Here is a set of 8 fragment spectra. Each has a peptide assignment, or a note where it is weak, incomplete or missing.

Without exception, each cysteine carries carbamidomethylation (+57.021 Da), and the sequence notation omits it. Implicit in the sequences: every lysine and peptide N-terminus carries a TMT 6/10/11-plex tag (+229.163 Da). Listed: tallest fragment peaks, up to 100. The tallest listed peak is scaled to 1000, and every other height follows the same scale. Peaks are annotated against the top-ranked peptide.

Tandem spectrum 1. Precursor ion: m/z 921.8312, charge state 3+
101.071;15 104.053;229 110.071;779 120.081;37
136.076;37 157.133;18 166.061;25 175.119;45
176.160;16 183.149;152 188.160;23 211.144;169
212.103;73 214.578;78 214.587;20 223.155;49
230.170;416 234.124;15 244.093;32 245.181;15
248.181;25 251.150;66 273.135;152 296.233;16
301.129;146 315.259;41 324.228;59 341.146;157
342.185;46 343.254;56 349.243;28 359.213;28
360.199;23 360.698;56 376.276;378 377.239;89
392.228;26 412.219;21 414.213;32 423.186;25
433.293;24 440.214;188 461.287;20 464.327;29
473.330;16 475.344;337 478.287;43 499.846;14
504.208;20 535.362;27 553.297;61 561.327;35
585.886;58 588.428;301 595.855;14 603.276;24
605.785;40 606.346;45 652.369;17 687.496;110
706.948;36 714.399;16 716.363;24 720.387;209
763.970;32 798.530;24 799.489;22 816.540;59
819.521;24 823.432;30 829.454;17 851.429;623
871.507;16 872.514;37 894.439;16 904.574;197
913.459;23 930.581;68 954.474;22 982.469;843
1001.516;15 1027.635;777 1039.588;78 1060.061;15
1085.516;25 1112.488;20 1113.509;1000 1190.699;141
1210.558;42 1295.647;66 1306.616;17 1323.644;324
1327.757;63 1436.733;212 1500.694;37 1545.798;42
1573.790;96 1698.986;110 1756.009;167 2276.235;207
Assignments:
| m/z | ion |
|---|---|
| 101.071 | imm Q |
| 104.053 | imm M |
| 110.071 | imm H |
| 120.081 | imm F |
| 136.076 | imm Y |
| 183.149 | int. PI-28 |
| 211.144 | int. PI |
| 212.103 | int. PN |
| 223.155 | int. IH-28 |
| 230.170 | whole tag |
| 244.093 | int. NE |
| 251.150 | int. IH |
| 273.135 | int. HY-28 |
| 301.129 | int. HY |
| 324.228 | int. PII |
| 341.146 | int. PNE |
| 342.185 | int. MPI |
| 349.243 | a1 |
| 376.276 | y1 |
| 377.239 | b1 |
| 414.213 | int. IHY |
| 440.214 | int. PNEV |
| 461.287 | int. PIIH |
| 475.344 | y2 |
| 478.287 | b2 |
| 504.208 | int. YPNE |
| 553.297 | int. PNEVI |
| 588.428 | y3 |
| 595.855 | y8^2+ |
| 606.346 | b3 |
| 652.369 | int. PNEVIV |
| 687.496 | y4 |
| 720.387 | b4 |
| 798.530 | y5-18 |
| 816.540 | y5 |
| 823.432 | a5 |
| 851.429 | b5 |
| 930.581 | y6 |
| 954.474 | a6 |
| 982.469 | b6 |
| 1027.635 | y7 |
| 1085.516 | a7 |
| 1113.509 | b7 |
| 1190.699 | y8 |
| 1210.558 | b8 |
| 1295.647 | a9 |
| 1306.616 | b9-17 |
| 1323.644 | b9 |
| 1327.757 | y9 |
| 1436.733 | b10 |
| 1545.798 | a11 |
| 1573.790 | b11 |
Candidate: FTQNMMMPIIHYPNEVIVK
Estimated probability: 0.99
Formula: C121[13C]8H205N27[15N]2O31S3; Matched intensity: 82%; Measured neutral mass: 2762.472 Da

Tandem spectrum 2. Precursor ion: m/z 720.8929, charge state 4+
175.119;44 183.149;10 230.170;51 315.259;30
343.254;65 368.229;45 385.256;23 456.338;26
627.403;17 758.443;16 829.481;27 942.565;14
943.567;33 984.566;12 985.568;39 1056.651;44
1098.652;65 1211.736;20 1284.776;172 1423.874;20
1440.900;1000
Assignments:
| m/z | ion |
|---|---|
| 230.170 | whole tag |
| 315.259 | a1 |
| 343.254 | b1 |
Candidate: LQPHEFQGGTFTISNLGMFGIK
Estimated probability: 0.60
Other possibilities: GEKATISIQEHMAIDVCPGPIR [0.15]
The evidence is split between these peptides.
Measured neutral mass: 2879.542 Da

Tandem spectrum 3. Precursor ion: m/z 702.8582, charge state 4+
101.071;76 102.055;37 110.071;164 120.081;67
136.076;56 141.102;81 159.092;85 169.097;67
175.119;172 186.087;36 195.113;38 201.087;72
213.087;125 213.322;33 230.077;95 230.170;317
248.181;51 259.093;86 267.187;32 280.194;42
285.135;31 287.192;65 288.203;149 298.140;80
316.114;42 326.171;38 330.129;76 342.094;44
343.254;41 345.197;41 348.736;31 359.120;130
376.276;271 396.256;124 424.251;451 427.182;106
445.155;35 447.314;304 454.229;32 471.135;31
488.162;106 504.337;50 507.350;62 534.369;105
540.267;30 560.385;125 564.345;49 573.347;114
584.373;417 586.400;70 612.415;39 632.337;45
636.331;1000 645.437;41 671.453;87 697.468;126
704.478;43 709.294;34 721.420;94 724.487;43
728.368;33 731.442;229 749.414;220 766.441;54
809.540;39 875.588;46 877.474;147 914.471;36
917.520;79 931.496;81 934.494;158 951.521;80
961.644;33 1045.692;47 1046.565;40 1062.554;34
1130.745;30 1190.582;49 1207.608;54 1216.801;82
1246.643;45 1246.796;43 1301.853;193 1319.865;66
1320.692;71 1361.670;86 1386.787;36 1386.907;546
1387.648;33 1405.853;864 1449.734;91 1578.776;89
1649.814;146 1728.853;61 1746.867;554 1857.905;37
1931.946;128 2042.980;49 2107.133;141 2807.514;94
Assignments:
| m/z | ion |
|---|---|
| 101.071 | imm Q |
| 102.055 | imm E |
| 110.071 | imm H |
| 120.081 | imm F |
| 175.119 | y1 |
| 230.170 | whole tag |
| 287.192 | b1 |
| 288.203 | y2 |
| 298.140 | int. PAE |
| 326.171 | int. PDL |
| 330.129 | int. AEE |
| 396.256 | a2 |
| 424.251 | b2 |
| 427.182 | int. PAEE |
| 454.229 | int. PDLQ |
| 540.267 | int. PAEEI |
| 573.347 | y4 |
| 636.331 | b4 |
| 721.420 | a5 |
| 728.368 | y6-17 |
| 749.414 | b5 |
| 877.474 | b6 |
| 914.471 | y8-17 |
| 931.496 | y8 |
| 934.494 | b7 |
| 1062.554 | b8 |
| 1190.582 | y10-17 |
| 1207.608 | y10 |
| 1320.692 | y11 |
| 1449.734 | y12 |
| 1578.776 | y13 |
| 1649.814 | y14 |
| 1728.853 | y15-18 |
| 1746.867 | y15 |
| 1857.905 | y16-17 |
| 1931.946 | y17 |
| 2042.980 | y18-17 |
Candidate: GHPDLQGQPAEEIFESVGDRELR
Estimated probability: 0.99
Formula: C118[13C]4H191N34[15N]O41; Matched intensity: 46%; Measured neutral mass: 2807.404 Da

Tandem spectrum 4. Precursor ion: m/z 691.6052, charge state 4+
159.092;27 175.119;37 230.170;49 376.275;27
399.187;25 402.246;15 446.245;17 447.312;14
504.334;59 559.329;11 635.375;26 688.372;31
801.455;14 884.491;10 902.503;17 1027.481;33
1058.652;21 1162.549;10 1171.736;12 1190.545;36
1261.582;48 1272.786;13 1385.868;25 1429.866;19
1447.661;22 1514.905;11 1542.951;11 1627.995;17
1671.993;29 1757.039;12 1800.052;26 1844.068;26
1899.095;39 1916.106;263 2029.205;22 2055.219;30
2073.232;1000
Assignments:
| m/z | ion |
|---|---|
| 159.092 | imm W |
| 230.170 | whole tag |
| 376.275 | y1 |
| 447.312 | y2 |
| 504.334 | y3 |
| 635.375 | y4 |
| 1027.481 | b7 |
| 1162.549 | a8 |
| 1190.545 | b8 |
| 1261.582 | b9 |
| 1447.661 | b10 |
Candidate: HLCGDTNYAWPTAEIAVMGAK
Estimated probability: 0.90
Formula: C117[13C]8H193N29[15N]2O35S2; Matched intensity: 17%; Measured neutral mass: 2762.392 Da

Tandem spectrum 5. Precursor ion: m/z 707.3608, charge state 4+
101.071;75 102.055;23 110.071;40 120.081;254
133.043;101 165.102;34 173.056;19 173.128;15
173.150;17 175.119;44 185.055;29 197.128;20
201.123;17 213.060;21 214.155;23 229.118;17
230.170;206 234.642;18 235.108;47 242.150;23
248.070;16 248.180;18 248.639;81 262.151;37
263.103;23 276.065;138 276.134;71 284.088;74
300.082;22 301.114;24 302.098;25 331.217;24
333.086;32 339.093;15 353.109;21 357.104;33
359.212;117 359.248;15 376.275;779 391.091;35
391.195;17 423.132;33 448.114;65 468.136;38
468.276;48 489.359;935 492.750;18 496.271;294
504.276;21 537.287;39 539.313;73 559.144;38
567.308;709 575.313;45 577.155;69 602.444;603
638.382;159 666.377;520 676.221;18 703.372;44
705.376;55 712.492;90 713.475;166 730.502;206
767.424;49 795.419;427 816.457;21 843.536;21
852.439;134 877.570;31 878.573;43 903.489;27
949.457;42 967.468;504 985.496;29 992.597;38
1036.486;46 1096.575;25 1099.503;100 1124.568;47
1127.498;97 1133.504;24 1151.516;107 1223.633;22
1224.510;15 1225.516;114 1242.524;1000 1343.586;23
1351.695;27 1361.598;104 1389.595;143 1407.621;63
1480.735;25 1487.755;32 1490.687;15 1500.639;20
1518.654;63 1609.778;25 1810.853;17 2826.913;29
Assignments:
| m/z | ion |
|---|---|
| 101.071 | imm Q |
| 102.055 | imm E |
| 110.071 | imm H |
| 175.119 | y1 |
| 230.170 | whole tag |
| 262.151 | y2 |
| 391.195 | y3 |
| 504.276 | y4 |
| 537.287 | b3 |
| 575.313 | y5 |
| 703.372 | y6 |
| 705.376 | b5 |
| 816.457 | y7 |
| 903.489 | y8 |
| 1096.575 | a10 |
| 1124.568 | b10 |
| 1223.633 | b11 |
| 1351.695 | b12 |
| 1480.735 | b13 |
| 1609.778 | b14 |
| 1810.853 | b16 |
Candidate: SYGPAPGAGHVQEESNLSLQALESR
Estimated probability: 0.90
Formula: C118[13C]4H193N34[15N]O42; Matched intensity: 8%; Measured neutral mass: 2825.414 Da

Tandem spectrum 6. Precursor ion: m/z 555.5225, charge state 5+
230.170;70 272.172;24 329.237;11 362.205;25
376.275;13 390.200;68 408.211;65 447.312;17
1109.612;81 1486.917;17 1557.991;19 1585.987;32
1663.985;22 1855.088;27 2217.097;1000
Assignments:
| m/z | ion |
|---|---|
| 230.170 | whole tag |
| 376.275 | y1 |
| 447.312 | y2 |
| 1486.917 | b7 |
| 1557.991 | a8 |
| 1585.987 | b8 |
| 1855.088 | b11 |
Candidate: LDKGQEKVPGDSQQEAK
Estimated probability: 0.90
Formula: C109[13C]16H209N27[15N]4O38; Matched intensity: 13%; Measured neutral mass: 2772.576 Da

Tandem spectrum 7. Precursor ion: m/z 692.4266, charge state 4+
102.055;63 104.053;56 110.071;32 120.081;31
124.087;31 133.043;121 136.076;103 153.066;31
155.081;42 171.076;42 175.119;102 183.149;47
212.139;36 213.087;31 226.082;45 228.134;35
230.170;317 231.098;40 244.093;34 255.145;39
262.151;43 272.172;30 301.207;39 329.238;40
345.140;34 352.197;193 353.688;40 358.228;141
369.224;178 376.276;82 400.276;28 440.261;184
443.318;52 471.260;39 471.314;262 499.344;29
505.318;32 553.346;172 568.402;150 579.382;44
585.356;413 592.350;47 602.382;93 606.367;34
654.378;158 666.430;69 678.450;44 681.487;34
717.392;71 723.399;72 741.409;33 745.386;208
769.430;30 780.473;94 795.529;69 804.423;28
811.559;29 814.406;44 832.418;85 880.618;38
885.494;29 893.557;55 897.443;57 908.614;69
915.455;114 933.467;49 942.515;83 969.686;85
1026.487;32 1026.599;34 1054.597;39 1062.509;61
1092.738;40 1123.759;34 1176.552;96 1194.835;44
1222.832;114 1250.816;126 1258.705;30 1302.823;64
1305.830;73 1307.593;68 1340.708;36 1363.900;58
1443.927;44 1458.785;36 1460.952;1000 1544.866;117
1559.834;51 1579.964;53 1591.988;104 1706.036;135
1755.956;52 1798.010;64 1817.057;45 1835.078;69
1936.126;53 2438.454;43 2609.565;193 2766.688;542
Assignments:
| m/z | ion |
|---|---|
| 102.055 | imm E |
| 104.053 | imm M |
| 175.119 | y1 |
| 230.170 | whole tag |
| 262.151 | y2 |
| 329.238 | b1 |
| 400.276 | b2 |
| 969.686 | b5 |
| 1123.759 | b7 |
| 1194.835 | a8 |
| 1222.832 | b8 |
| 1544.866 | y11 |
| 1579.964 | b11 |
| 1798.010 | y14 |
| 2438.454 | y18 |
| 2766.688 | precursor |
Candidate: VAIVKPGVPMEIVLNKESR
Estimated probability: 0.90
Formula: C117[13C]12H223N28[15N]3O32S; Matched intensity: 20%; Measured neutral mass: 2765.677 Da

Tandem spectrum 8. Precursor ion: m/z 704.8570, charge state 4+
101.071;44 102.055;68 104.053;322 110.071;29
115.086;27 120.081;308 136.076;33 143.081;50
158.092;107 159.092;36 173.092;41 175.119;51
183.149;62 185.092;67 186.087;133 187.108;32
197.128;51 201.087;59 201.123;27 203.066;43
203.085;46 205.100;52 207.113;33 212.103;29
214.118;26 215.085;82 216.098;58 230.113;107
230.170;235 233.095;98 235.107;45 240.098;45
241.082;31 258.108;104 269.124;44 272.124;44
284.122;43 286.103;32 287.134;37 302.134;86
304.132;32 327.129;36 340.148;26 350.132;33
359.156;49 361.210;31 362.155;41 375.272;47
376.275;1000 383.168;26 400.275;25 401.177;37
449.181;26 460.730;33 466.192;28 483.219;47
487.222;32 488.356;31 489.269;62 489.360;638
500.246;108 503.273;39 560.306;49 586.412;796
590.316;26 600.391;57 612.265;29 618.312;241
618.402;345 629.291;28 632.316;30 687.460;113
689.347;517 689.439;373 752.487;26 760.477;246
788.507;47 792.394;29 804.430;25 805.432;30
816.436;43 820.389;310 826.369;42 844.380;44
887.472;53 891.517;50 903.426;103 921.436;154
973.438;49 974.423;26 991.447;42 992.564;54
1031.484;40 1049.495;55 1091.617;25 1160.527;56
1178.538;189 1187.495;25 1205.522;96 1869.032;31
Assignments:
| m/z | ion |
|---|---|
| 101.071 | imm Q |
| 102.055 | imm E |
| 104.053 | imm M |
| 120.081 | imm F |
| 173.092 | int. EA-28 |
| 187.108 | int. VS |
| 201.087 | int. EA |
| 203.066 | int. SD |
| 203.085 | int. AM |
| 205.100 | int. MT-28 |
| 207.113 | int. FS-28 |
| 212.103 | int. TQ-18 |
| 215.085 | int. MT-18 |
| 230.113 | int. TQ |
| 230.170 | whole tag |
| 233.095 | int. MT |
| 235.107 | int. FS |
| 240.098 | int. QE-18 |
| 258.108 | int. QE |
| 284.122 | int. VSD-18 |
| 302.134 | int. VSD |
| 304.132 | int. AMT |
| 350.132 | int. FSD |
| 359.156 | int. TQE |
| 361.210 | b1 |
| 376.275 | y1 |
| 489.269 | b2 |
| 489.360 | y2 |
| 586.412 | y3 |
| 590.316 | a3 |
| 618.312 | b3 |
| 687.460 | y4 |
| 689.347 | b4 |
| 788.507 | y5 |
| 792.394 | a5 |
| 820.389 | b5 |
| 903.426 | b6-18 |
| 921.436 | b6 |
| 1031.484 | b7-18 |
| 1049.495 | b7 |
| 1091.617 | y8 |
| 1160.527 | b8-18 |
| 1178.538 | b8 |
Candidate: MQEAMTQEVSDVFSDTTTPIK
Estimated probability: 0.99
Formula: C115[13C]8H200N26[15N]2O42S2; Matched intensity: 66%; Measured neutral mass: 2815.399 Da

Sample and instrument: The sample under study is from Homo sapiens. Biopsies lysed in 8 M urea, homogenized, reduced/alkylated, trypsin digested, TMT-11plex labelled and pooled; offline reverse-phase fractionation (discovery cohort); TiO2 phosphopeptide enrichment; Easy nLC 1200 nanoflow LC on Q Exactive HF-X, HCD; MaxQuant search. The digestion used trypsin. Instrument | Q Exactive HF-X. Charge deconvolution was applied to those fragments whose charge was readable.